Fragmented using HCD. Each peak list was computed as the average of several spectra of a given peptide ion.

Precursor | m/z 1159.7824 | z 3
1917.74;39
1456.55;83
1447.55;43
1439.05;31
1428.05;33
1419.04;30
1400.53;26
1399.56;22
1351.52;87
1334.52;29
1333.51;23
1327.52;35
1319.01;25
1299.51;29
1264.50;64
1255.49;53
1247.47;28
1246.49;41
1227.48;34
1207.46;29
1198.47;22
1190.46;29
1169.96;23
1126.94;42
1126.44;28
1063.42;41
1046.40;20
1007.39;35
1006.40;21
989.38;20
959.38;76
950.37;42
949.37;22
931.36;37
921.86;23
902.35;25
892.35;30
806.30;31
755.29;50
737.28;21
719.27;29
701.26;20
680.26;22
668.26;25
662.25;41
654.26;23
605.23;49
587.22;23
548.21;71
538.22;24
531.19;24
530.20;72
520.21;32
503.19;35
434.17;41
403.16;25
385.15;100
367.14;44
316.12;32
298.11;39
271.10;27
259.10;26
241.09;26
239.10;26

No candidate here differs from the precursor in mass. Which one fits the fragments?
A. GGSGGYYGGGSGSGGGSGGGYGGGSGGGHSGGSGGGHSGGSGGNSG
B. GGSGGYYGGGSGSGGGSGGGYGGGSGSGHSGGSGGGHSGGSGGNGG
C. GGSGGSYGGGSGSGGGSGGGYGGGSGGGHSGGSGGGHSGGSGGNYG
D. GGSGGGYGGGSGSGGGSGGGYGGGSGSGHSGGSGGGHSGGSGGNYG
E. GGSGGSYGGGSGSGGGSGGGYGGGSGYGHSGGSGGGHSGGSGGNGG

GGSGGSYGGGSGSGGGSGGGYGGGSGGGHSGGSGGGHSGGSGGNYG, option C.

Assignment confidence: 0.99
Explained peaks:
239.10 → y2
668.26 → y8
755.29 → y9
892.35 → y10
949.37 → y11
1006.40 → y12
1063.42 → y13
1207.46 → y15
1264.50 → y16
1351.52 → y17
902.35 → y23^2+
1917.74 → y25
959.38 → y25^2+
1126.44 → y29^2+
1169.96 → y30^2+
1198.47 → y31^2+
1255.49 → y33^2+
1327.52 → y35^2+
1428.05 → y38^2+
1456.55 → y39^2+
259.10 → b4
316.12 → b5
403.16 → b6
680.26 → b9
737.28 → b10
931.36 → y11-H2O
989.38 → y12-NH3
1046.40 → y13-NH3
1246.49 → y16-H2O
1247.47 → y16-NH3
1333.51 → y17-H2O
921.86 → y24-H2O^2+
1319.01 → y35-NH3^2+
1419.04 → y38-H2O^2+
1447.55 → y39-H2O^2+
241.09 → b4-H2O
298.11 → b5-H2O
385.15 → b6-H2O
548.21 → b7-H2O
605.23 → b8-H2O
662.25 → b9-H2O
719.27 → b10-H2O
806.30 → b11-H2O
1007.39 → b14-H2O
1126.94 → b31-H2O^2+
1227.48 → b34-H2O^2+
1334.52 → y17-H2O isotope